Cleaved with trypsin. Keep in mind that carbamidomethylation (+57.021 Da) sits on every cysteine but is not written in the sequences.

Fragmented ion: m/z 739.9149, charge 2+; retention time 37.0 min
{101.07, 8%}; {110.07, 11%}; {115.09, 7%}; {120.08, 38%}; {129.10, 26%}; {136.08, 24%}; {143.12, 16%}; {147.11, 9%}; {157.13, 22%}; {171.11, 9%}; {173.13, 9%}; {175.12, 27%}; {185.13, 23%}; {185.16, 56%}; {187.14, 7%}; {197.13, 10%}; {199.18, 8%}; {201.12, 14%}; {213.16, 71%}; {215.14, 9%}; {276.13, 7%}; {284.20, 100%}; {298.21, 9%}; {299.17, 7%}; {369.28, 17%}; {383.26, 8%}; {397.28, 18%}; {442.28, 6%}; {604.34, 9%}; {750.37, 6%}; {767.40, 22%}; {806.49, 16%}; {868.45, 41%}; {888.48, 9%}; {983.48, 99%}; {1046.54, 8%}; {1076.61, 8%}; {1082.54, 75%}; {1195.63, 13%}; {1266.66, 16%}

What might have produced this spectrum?
#1 VLAIVN(+0.98)TYGSTIAR - near certain, 99%

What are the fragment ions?
175.12 y1, 604.34 y6, 767.40 y7, 868.45 y8, 983.48 y9, 1082.54 y10, 1195.63 y11, 1266.66 y12, 213.16 b2, 284.20 b3, 397.28 b4, 442.28 y4-H2O, 750.37 y7-NH3, 185.16 a2, 369.28 a4, 157.13 int. LA-CO, 185.13 int. LA, 187.14 int. TI-CO, 197.13 int. TI-H2O, 215.14 int. TI, 298.21 int. LAI, 136.08 imm. Y

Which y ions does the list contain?
y1, y6, y7, y8, y9, y10, y11 and y12.

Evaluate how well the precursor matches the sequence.
A theoretical m/z of 739.9143 puts the error at +0.8 ppm.

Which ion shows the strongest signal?
The ion at m/z 284.20 is b3, corresponding to the first 3 residues (VLA), charge 1+.